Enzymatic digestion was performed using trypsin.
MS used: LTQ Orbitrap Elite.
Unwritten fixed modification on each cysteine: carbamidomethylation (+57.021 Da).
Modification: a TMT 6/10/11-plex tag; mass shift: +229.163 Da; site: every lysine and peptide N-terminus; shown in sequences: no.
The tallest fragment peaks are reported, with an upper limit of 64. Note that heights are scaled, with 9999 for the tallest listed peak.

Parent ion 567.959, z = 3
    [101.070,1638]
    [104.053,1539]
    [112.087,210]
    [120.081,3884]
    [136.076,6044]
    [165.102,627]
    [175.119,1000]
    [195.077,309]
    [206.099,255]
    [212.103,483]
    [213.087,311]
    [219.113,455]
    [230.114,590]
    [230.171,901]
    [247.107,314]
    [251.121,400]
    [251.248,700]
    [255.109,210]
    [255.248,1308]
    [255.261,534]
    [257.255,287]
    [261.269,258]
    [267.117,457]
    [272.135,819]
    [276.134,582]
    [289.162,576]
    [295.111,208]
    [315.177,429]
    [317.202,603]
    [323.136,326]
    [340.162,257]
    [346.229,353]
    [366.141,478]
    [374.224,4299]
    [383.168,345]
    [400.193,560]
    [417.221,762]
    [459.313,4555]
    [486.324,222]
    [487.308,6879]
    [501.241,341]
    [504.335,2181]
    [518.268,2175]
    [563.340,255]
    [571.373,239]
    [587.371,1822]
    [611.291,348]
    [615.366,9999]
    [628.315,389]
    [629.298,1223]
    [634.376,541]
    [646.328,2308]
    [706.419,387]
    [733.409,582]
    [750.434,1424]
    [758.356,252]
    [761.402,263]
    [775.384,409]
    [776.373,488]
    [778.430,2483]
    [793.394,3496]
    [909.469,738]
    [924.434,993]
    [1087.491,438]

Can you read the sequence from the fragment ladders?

Precursor m/z = 567.959, charge = 3+, neutral mass = 1700.855 Da.

We read the y series from the C-terminus, starting from water plus a proton (19.018):
y1 175.119: +156.101 = R
y2 289.162: +114.043 = N
y3 417.221: +128.059 = Q
y4 518.268: +101.047 = T
y5 646.328: +128.060 = Q
y6 793.394: +147.066 = F
y7 924.434: +131.040 = M
y8 1087.491: +163.057 = Y
Remaining mass between the last y ion and MH+: 614.37 = a gap of unknown composition

The b series goes from the N-terminus, and its starting value is a proton (1.007):
b1 317.202: +316.195 = S with the terminal +229.16
b2 374.224: +57.022 = G
b3 487.308: +113.084 = L/I
b4 615.366: +128.058 = Q
b5 778.430: +163.064 = Y
b6 909.469: +131.039 = M

Answer: the peptide is SGIQYMFQTQNR, with calculated mass 1700.851 Da. The masses do not tell L from I, so that choice is not read from the ladders.

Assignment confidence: very high
Annotation: 175.119 -> y1+ | 289.162 -> y2+ | 417.221 -> y3+ | 518.268 -> y4+ | 646.328 -> y5+ | 793.394 -> y6+ | 924.434 -> y7+ | 1087.491 -> y8+ | 317.202 -> b1+ | 374.224 -> b2+ | 487.308 -> b3+ | 615.366 -> b4+ | 778.430 -> b5+ | 909.469 -> b6+ | 272.135 -> y2-NH3+ | 400.193 -> y3-NH3+ | 501.241 -> y4-NH3+ | 251.121 -> y4-NH3++ | 628.315 -> y5-H2O+ | 629.298 -> y5-NH3+ | 775.384 -> y6-H2O+ | 776.373 -> y6-NH3+ | 761.402 -> b5-NH3+ | 346.229 -> a2+ | 459.313 -> a3+ | 587.371 -> a4+ | 750.434 -> a5+ | 212.103 -> internal QT-H2O | 230.114 -> internal QT | 267.117 -> internal YM-CO | 276.134 -> internal FQ | 295.111 -> internal YM | 101.070 -> Imm-Q | 104.053 -> Imm-M | 112.087 -> Imm-R-NH3 | 120.081 -> Imm-F | 136.076 -> Imm-Y | 230.171 -> whole tag